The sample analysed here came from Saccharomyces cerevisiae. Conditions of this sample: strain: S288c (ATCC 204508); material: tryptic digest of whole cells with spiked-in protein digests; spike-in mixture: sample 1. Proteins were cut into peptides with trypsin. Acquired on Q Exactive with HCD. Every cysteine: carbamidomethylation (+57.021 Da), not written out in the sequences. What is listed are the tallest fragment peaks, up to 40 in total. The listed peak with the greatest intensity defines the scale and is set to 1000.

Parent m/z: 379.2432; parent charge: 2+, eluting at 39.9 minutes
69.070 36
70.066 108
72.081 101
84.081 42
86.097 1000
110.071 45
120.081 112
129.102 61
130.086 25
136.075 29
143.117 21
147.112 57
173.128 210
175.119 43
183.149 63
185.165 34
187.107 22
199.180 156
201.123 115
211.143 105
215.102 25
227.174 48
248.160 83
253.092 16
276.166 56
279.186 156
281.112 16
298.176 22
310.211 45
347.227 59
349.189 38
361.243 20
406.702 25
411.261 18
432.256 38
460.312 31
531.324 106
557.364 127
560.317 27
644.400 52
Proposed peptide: ISPLVTK, 99%
Formula: C35H64N8O10 | Calculated monoisotopic mass: 756.4745 Da | Mass error: -3.6 ppm | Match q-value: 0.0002 | From protein: Carbon catabolite-derepressing protein kinase (SNF1, P06782) | Stretches of unproven order: none
Assigned peaks:
imm L/I: 86.097
a2: 173.128
y5²⁺: 279.186
y5: 557.364
b2: 201.123
imm P: 70.066
internal-PL: 211.143
imm V: 72.081
y2: 248.160
internal-PL-CO: 183.149
y1-H2O: 129.102
y3: 347.227
y1: 147.112
y6: 644.400
internal-PLV: 310.211
imm K-NH3: 84.081
y4: 460.312
y1-NH3: 130.086
b3: 298.176
b4: 411.261